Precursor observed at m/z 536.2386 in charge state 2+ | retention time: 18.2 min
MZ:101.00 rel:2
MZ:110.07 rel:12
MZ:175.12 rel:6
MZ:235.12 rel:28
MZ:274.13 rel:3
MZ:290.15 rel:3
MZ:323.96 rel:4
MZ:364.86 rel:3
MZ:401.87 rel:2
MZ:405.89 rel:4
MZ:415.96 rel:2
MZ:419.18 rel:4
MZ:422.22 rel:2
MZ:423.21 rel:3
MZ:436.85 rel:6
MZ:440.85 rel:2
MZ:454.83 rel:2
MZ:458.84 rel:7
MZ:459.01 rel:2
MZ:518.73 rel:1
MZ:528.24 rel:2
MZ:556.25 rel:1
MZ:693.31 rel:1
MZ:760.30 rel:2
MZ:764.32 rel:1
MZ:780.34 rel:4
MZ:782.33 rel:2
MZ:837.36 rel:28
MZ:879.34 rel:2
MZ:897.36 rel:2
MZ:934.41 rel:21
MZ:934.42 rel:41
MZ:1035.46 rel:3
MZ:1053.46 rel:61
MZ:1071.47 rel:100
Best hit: HPGSHHEDR (confidence 99%)
Modified residues: none
Theoretical neutral mass: 1070.4642 Da
Error: -1.5 ppm
Taxon: Homo sapiens
Precursor neutral mass: 1070.463 Da
Residues the ladder does not order: none
Ions assigned: y1 +R at 175.12, y2 +D at 290.15, y3 +E at 419.18, y4 +H at 556.25, y5 +H at 693.31, y6 +S at 780.34, y7 +G at 837.36, y8 +P at 934.41, b2 +HP at 235.12, b7 at 782.33, b8 +D at 897.36, b3-H2O at 274.13, b7-H2O at 764.32, b8-H2O at 879.34, precursor at 1071.47, Imm-H at 110.07

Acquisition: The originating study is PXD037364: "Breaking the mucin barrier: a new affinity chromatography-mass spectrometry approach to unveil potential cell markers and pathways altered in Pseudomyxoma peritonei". Species listed for the study: Homo sapiens and Trypanosoma cruzi cruzi. Enzymatic digestion was performed using trypsin. Spectra were acquired on TripleTOF 6600.